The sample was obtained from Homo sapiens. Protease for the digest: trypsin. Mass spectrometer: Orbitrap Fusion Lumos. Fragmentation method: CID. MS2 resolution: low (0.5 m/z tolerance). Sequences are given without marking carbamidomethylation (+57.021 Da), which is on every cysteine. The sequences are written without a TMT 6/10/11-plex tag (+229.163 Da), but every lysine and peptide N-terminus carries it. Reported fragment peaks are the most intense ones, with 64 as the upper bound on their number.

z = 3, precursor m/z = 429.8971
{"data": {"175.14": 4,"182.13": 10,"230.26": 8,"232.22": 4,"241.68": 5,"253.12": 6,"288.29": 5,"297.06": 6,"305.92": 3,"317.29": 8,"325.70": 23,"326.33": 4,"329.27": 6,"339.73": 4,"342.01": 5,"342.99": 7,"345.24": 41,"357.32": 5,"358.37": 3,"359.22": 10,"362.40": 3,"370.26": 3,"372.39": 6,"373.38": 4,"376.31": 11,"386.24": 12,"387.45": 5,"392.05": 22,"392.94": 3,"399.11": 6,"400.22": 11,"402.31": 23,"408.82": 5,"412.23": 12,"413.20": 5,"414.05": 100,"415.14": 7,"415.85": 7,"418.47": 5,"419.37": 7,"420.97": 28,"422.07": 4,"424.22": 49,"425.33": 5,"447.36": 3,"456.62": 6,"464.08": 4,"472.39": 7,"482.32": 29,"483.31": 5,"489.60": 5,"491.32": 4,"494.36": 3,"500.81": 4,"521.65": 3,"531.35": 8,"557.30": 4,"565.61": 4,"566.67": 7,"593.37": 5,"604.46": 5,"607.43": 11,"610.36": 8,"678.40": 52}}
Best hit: DWFQGHLR (99%)
Mods: only the fixed ones; Calculated monoisotopic mass: 1286.6723 Da; Precursor error: -2.2 ppm; Share of listed intensity explained: 31%; From protein: Myogenesis-regulating glycosidase (MYORG, Q6NSJ0); Residues: 442-449; Precursor neutral mass: 1286.669 Da; Order not shown by the fragments: G5-H6
Peaks accounted for: 175.14 = y1 | 241.68 = y4(2+) | 288.29 = y2 | 317.29 = a1 | 345.24 = b1 | 424.22 = precursor-H2O(3+) | 482.32 = y4 | 483.31 = y4+i | 531.35 = b2 | 610.36 = y5 | 678.40 = b3